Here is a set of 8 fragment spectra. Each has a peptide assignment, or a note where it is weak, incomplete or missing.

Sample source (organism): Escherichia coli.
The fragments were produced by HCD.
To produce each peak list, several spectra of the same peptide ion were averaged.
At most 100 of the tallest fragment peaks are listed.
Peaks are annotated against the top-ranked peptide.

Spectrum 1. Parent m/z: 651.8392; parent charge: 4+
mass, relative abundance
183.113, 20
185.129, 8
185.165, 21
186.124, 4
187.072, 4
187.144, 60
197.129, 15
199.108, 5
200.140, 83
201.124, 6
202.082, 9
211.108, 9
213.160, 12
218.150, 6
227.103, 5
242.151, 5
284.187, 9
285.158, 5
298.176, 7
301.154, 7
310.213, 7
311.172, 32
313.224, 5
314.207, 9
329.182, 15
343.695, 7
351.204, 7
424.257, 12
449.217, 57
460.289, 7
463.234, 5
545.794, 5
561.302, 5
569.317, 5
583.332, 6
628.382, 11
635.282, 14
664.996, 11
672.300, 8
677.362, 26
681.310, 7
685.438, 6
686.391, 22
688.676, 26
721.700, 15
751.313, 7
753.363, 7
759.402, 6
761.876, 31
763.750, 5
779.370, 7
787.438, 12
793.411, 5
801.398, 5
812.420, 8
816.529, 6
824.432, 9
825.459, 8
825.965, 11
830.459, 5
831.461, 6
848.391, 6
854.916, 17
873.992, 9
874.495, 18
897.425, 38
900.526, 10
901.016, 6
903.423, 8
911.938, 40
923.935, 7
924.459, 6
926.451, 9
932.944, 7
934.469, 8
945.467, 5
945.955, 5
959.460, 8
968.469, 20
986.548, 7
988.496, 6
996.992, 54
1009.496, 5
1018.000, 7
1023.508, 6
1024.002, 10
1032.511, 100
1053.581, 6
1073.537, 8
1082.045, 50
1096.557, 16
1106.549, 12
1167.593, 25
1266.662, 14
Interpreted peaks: 1032.511 is y18++ | 200.140 is a2 | 449.217 is y7++ | 996.992 is y17++ | 1082.045 is y19++ | 911.938 is y15++ | 897.425 is y7 | 311.172 is b3-H2O | 761.876 is y13++ | 688.676 is y18+++ | 185.165 is internal LV-CO | 854.916 is y14++ | 721.700 is y19+++ | 329.182 is b3 | 424.257 is b4-H2O | 213.160 is internal LV | 664.996 is y17+++ | 1024.002 is y18-NH3++ | 211.108 is b2-NH3 | 314.207 is internal TLV | 903.423 is y15-NH3++ | 1073.537 is y19-NH3++ | 753.363 is y13-NH3++ | 1023.508 is y18-H2O++ | 218.150 is y2 | 201.124 is y2-NH3 | 285.158 is internal GIN | 463.234 is y4 | 242.151 is internal AGI | 187.072 is internal AD
Best hit: NLTLVAGINWPSRVADYRDNMAK, confident, 99%
Formula: C114H182N34O34S
Share of listed intensity explained: 53%
Bonds covered: 10 of 22
Taxon: Escherichia coli
Order taken from the database: N1-T3, G7-I8, P11-D16, Y17-D19, N20-M21, A22-K23

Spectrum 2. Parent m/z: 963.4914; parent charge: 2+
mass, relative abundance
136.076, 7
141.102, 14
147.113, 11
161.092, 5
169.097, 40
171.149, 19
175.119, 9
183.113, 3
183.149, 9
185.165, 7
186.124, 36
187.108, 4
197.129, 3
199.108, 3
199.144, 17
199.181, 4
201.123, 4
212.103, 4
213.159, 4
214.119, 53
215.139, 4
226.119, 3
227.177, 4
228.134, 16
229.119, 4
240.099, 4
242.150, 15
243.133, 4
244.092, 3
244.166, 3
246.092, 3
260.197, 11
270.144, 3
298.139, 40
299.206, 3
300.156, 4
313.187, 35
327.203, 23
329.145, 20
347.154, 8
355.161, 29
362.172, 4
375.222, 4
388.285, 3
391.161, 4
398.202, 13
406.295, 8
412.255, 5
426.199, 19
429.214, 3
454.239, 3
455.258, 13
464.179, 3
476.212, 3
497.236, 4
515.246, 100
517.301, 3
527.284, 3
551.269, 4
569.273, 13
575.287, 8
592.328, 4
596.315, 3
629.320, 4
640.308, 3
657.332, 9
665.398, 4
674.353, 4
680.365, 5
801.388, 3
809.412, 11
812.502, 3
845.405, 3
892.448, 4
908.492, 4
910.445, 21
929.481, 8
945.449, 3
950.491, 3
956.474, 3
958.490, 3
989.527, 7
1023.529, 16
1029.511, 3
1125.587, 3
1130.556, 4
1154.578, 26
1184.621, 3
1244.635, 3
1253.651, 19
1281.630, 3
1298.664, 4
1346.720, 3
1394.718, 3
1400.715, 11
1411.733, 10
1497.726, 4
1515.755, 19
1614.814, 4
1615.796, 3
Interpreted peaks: 515.246 is y6 | 214.119 is b2 | 298.139 is internal PAE | 186.124 is a2 | 355.161 is internal PAEG | 327.203 is b3 | 329.145 is y4-H2O | 426.199 is internal PAEGA | 1023.529 is b9 | 569.273 is internal PIGWD | 455.258 is b4 | 1411.733 is b13 | 347.154 is y4 | 161.092 is y2 | 391.161 is internal DAFG | 665.398 is b6 | 1298.664 is b12 | 497.236 is y6-H2O | 908.492 is b8 | 640.308 is internal PIGWDA | 299.206 is a3 | 1281.630 is b12-NH3 | 454.239 is internal PIGW | 1394.718 is b13-NH3
Best hit: NVLQPIGWDAFGLPAEGAA, confident, 99%
Formula: C89H132N22O26
Share of listed intensity explained: 43%
Bonds covered: 10 of 18
Taxon: Escherichia coli
Order taken from the database: N1-V2, P5-I6, G7-W8, A10-G12, P14-A15, E16-G17

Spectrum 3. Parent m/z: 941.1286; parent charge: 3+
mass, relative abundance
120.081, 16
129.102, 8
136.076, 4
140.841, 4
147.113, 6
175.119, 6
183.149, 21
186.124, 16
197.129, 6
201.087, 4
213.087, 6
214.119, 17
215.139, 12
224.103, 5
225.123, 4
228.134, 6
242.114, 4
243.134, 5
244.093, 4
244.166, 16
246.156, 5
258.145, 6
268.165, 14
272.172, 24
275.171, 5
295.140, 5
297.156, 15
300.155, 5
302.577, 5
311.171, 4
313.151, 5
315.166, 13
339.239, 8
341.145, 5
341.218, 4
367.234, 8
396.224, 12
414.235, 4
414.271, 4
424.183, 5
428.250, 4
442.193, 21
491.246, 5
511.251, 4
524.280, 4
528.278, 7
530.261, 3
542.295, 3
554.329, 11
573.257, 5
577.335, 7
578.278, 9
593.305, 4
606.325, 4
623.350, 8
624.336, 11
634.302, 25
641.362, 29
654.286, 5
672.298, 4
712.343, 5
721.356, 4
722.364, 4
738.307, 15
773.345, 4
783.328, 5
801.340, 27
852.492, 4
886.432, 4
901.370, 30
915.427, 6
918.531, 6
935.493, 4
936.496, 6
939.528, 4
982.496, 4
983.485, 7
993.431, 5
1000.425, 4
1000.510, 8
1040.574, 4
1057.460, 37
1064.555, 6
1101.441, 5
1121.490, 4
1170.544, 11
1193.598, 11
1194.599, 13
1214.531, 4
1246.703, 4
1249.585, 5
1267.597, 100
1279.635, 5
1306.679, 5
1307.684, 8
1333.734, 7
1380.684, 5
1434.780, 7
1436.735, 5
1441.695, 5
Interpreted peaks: 1267.597 is y11 | 1057.460 is y9 | 901.370 is y7 | 641.362 is b6 | 634.302 is y11++ | 442.193 is internal PGSAE | 214.119 is b2 | 186.124 is a2 | 120.081 is imm F | 738.307 is y6 | 297.156 is b3-H2O | 268.165 is internal PLG | 315.166 is b3 | 396.224 is b4-H2O | 215.139 is internal EI-CO | 1170.544 is y10 | 624.336 is b6-NH3 | 578.278 is y5 | 623.350 is b6-H2O | 1000.510 is b9 | 129.102 is y1-H2O | 367.234 is internal PLGV | 983.485 is b9-NH3 | 528.278 is b5 | 258.145 is y2-NH3 | 147.113 is y1 | 228.134 is internal NL | 213.087 is internal PD | 1441.695 is b14 | 1380.684 is y12 | 491.246 is y4 | 224.103 is internal PGS-H2O | 243.134 is internal EI | 1249.585 is y11-H2O | 275.171 is y2 | 313.151 is internal PGSA | 136.076 is imm Y | 428.250 is internal TVNL | 242.114 is internal PGS | 225.123 is internal EI-H2O | 201.087 is internal AE | 511.251 is b5-NH3 | 414.235 is b4 | 982.496 is b9-H2O
Best hit: NVTVNLPDFPGSAEIPLGVYC(+57.02)SSEQK, confident, 99%
Formula: C124H193N31O42S
Share of listed intensity explained: 60%
Bonds covered: 16 of 25
Order taken from the database: N1-V2, P7-F9, P10-E14, G18-V19, S23-E24

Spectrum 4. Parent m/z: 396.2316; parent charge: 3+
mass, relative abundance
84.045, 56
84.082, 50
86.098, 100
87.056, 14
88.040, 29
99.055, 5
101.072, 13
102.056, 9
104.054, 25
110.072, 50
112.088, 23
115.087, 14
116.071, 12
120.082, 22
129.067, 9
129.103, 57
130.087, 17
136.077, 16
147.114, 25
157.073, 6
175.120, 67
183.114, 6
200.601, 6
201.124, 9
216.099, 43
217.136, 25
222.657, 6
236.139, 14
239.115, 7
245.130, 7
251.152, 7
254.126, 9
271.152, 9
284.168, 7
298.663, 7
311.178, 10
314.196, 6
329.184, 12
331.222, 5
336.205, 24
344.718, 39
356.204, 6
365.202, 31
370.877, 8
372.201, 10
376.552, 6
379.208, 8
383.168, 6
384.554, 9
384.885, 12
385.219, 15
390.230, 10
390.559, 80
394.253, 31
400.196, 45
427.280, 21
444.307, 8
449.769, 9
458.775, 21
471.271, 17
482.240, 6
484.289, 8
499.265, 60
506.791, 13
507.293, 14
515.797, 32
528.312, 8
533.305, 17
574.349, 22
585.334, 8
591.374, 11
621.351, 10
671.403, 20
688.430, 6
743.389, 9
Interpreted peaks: 86.098 is imm L/I | 390.559 is parent-NH3+++ | 175.120 is y1 | 499.265 is b4 | 84.045 is imm E-H2O | 400.196 is b3 | 344.718 is y5++ | 394.253 is y6++ | 217.136 is internal PF-CO | 336.205 is y5-NH3++ | 112.088 is imm R-NH3 | 120.082 is imm F | 574.349 is y4-NH3 | 458.775 is y7++ | 427.280 is y3-NH3 | 671.403 is y5-NH3 | 471.271 is a4 | 385.219 is internal REV | 87.056 is a1 | 507.293 is b8++ isotope | 506.791 is b8++ | 591.374 is y4 | 372.201 is b6++ | 390.230 is parent-H2O+++ | 102.056 is imm E | 254.126 is b2-NH3 | 449.769 is y7-H2O++ | 271.152 is b2 | 743.389 is b6 | 528.312 is y8-NH3++ | 444.307 is y3 | 298.663 is b5++ | 245.130 is internal PF | 314.196 is y2-NH3 | 222.657 is y3++ | 482.240 is b4-NH3 | 688.430 is y5 | 200.601 is b3++ | 383.168 is b3-NH3 | 331.222 is y2
Best hit: NREVPFLRR, confident, 99%
Formula: C52H87N19O13
Share of listed intensity explained: 59%
Bonds covered: 7 of 8
Taxon: Escherichia coli
Order taken from the database: N1-R2

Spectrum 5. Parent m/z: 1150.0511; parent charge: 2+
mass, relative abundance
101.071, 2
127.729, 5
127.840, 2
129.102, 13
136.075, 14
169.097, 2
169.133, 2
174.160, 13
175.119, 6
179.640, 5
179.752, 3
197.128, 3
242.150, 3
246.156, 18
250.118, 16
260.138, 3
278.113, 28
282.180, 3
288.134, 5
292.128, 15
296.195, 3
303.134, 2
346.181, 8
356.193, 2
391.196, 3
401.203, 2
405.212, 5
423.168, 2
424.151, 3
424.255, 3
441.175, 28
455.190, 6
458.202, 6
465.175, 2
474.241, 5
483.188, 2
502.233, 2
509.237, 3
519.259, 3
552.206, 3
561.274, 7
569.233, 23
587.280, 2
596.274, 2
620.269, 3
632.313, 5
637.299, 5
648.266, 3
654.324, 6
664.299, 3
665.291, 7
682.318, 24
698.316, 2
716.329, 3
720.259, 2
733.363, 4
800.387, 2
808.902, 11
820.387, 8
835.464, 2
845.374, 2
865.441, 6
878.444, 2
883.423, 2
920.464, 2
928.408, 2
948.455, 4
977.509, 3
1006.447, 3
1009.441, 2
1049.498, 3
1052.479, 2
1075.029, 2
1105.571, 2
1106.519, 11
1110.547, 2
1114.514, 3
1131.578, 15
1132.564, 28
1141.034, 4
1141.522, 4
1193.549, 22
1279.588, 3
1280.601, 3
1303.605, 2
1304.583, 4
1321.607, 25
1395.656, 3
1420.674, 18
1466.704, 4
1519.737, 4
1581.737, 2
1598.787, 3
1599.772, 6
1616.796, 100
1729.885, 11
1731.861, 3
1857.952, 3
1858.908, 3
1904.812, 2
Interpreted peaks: 1616.796 is y16 | 278.113 is b2 | 441.175 is b3 | 1321.607 is y13 | 1420.674 is y14 | 250.118 is a2 | 136.075 is imm Y | 1729.885 is y17 | 808.902 is y16++ | 820.387 is y8 | 346.181 is y3 | 561.274 is y5 | 665.291 is b5-H2O | 1599.772 is y16-NH3 | 865.441 is y17++ | 175.119 is y1 | 474.241 is y4 | 632.313 is y6 | 1304.583 is y13-NH3 | 948.455 is y9 | 1141.522 is parent-NH3++ | 1519.737 is y15 | 1141.034 is parent-H2O++ | 733.363 is y7 | 197.128 is internal PV | 424.255 is internal PVVQ | 552.206 is b4-H2O | 1049.498 is y10 | 1858.908 is y18 | 716.329 is y7-NH3 | 296.195 is internal PVV | 1598.787 is y16-H2O | 424.151 is b3-NH3 | 1303.605 is y13-H2O | 101.071 is imm Q | 423.168 is b3-H2O | 800.387 is y16-NH3++ | 169.133 is internal PV-CO
Best hit: NYYQ(+0.98)LPVVQSGTQSTASQGNR, leaning, 70% / N(+0.98)YYQLPVVQSGTQSTASQGNR, doubtful, 25%
These differ only in where the modification sits.
Taxon: Escherichia coli

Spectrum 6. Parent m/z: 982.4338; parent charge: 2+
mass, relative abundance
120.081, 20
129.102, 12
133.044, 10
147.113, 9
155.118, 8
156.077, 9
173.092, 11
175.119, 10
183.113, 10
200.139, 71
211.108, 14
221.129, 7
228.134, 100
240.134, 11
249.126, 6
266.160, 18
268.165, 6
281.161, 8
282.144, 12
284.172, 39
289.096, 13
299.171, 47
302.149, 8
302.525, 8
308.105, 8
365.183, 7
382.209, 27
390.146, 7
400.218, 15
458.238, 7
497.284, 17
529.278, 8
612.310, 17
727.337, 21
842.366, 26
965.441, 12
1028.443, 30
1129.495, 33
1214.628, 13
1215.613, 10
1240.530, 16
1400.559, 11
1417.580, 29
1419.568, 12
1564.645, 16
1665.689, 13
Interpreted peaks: 228.134 is b2 | 200.139 is a2 | 299.171 is b3 | 284.172 is y2 | 1129.495 is y9 | 1028.443 is y8 | 1417.580 is y11 | 382.209 is b4-H2O | 842.366 is y7 | 727.337 is y6 | 120.081 is imm F | 266.160 is y2-H2O | 497.284 is y4 | 612.310 is y5 | 1564.645 is y12 | 1240.530 is y10-NH3 | 400.218 is b4 | 211.108 is b2-NH3 | 1665.689 is y13 | 289.096 is internal C(+57.02)Q | 282.144 is b3-NH3 | 129.102 is y1-H2O | 173.092 is internal AT | 1400.559 is y11-NH3 | 133.044 is imm C(cam) | 147.113 is y1 | 281.161 is b3-H2O | 529.278 is b5-H2O | 308.105 is internal FC(+57.02) | 221.129 is internal TF-CO | 390.146 is internal C(+57.02)QT | 249.126 is internal TF
Best hit: NLATFC(+57.02)QTWDDDNVHK, confident, 99%
Formula: C84H122N24O29S
Share of listed intensity explained: 84%
Bonds covered: 12 of 15
Order taken from the database: N1-L2, C6-Q7, N13-V14

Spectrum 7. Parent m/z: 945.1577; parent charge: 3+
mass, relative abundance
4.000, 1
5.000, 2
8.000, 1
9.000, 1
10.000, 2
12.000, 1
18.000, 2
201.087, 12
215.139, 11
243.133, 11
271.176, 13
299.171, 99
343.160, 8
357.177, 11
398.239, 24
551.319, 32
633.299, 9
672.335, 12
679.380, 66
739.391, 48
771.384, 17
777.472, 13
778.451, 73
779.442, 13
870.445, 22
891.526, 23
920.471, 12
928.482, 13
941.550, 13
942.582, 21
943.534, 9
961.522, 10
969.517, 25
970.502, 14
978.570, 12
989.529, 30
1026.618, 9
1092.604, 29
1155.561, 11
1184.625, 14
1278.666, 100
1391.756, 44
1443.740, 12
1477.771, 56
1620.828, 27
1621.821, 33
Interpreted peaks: 1278.666 is y13 | 299.171 is b3 | 778.451 is y8 | 679.380 is y7 | 1391.756 is y14 | 551.319 is y5 | 1092.604 is y11 | 969.517 is b10 | 398.239 is b4 | 891.526 is y9 | 870.445 is b9 | 771.384 is b8 | 779.442 is y8 isotope | 271.176 is a3 | 978.570 is y10 | 961.522 is y10-NH3 | 343.160 is internal DGAV
Best hit: NALVGMNAVVMDGAVIGENSIVGASAFVK, fairly confident, 90%
Formula: C123H205N33O39S2
Share of listed intensity explained: 60%
Bonds covered: 13 of 28
Taxon: Escherichia coli
Order taken from the database: N1-L3, G5-A8, M11-V15, G17-E18, G23-A24, S25-K29

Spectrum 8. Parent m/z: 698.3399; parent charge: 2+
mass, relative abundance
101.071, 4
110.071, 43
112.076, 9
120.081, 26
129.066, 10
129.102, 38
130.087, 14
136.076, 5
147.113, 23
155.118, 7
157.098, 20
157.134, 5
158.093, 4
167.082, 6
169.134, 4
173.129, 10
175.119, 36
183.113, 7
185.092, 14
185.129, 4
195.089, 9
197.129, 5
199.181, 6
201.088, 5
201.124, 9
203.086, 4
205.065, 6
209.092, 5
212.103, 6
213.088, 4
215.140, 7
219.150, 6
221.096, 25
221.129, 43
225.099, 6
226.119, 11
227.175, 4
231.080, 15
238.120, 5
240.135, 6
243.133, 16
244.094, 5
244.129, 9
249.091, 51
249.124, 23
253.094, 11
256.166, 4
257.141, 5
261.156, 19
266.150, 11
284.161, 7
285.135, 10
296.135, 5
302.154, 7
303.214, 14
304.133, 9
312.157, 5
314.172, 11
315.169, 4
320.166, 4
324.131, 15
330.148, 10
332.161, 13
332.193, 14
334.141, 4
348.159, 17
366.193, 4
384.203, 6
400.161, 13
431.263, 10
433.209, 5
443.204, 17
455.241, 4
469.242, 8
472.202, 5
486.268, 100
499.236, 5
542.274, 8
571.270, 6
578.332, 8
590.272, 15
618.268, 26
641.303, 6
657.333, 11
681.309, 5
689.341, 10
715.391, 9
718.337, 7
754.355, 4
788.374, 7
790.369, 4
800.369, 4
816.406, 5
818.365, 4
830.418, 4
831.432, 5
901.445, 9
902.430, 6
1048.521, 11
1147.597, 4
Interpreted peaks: 249.091 is b2 | 110.071 is imm H | 129.102 is y1-H2O | 120.081 is imm F | 221.096 is a2 | 147.113 is y1 | 261.156 is y2 | 348.159 is b3 | 231.080 is b2-H2O | 324.131 is internal ADH | 332.193 is y3 | 130.087 is y1-NH3 | 185.092 is b2-CH4SO | 400.161 is internal DHF | 1048.521 is y9 | 431.263 is y4 | 689.341 is parent-H2O++ | 330.148 is b3-H2O | 715.391 is y6 | 901.445 is y8 | 244.129 is y2-NH3 | 578.332 is y5 | 284.161 is b3-CH4SO | 384.203 is internal HFV | 499.236 is internal DHFV | 433.209 is internal VFAD | 830.418 is y7 | 754.355 is b7-CH4SO | 334.141 is internal FAD | 320.166 is a3 | 315.169 is y3-NH3 | 455.241 is internal HFVA | 1147.597 is y10
Best hit: M(+15.99)TVFADHFVANK, confident, 99%
Formula: C63H94N16O18S
Share of listed intensity explained: 40%
Bonds covered: 10 of 11
Taxon: Escherichia coli
Order taken from the database: M1-T2